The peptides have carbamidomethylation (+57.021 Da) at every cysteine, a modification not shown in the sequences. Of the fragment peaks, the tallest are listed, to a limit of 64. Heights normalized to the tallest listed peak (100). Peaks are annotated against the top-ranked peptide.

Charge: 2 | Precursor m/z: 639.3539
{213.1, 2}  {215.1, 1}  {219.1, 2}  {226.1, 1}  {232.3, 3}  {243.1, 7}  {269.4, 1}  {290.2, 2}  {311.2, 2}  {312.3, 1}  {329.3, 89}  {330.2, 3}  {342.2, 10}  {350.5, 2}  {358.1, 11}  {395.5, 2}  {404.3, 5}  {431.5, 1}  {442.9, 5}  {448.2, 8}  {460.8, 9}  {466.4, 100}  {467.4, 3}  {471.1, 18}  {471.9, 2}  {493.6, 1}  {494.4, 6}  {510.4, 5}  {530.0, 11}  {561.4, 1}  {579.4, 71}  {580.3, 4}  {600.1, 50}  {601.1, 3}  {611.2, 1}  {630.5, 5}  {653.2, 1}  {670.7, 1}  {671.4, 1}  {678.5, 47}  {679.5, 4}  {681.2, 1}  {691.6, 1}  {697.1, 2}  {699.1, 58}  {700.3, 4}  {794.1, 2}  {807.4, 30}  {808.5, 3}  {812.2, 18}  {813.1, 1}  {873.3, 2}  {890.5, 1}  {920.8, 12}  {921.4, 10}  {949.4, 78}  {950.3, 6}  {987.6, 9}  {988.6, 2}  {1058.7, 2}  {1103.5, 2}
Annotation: 466.4 y4, 329.3 y3, 949.4 b8, 579.4 y5, 699.1 b6, 600.1 b5, 678.5 y6, 807.4 y7, 812.2 b7, 471.1 b4, 920.8 y8, 358.1 b3, 921.4 a8, 460.8 y8++, 448.2 y4-H2O, 950.3 b8 isotope, 510.4 y9++, 630.5 precursor-H2O++, 404.3 y7++, 580.3 y5 isotope, 700.3 b6 isotope, 679.5 y6 isotope, 232.3 y2, 808.5 y7 isotope, 467.4 y4 isotope, 601.1 b5 isotope, 1103.5 b10, 311.2 y3-H2O, 290.2 y5++, 471.9 b4 isotope, 813.1 b7 isotope
Interpretation: (-17.03)-QFVLEVLHPGR
Probability: 0.50
Not ruled out: (-17.03)-QFVLEVIHPGR, probability 0.50
The I/L forms fit the peaks equally well.

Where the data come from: The biological source of the sample is Oryza sativa. Experimental condition: material: undifferentiated cultured cells; extract: tryptic digest. Enzyme used for proteolysis: trypsin. Instrument = LTQ Orbitrap. MS2 resolution: low (0.5 m/z tolerance).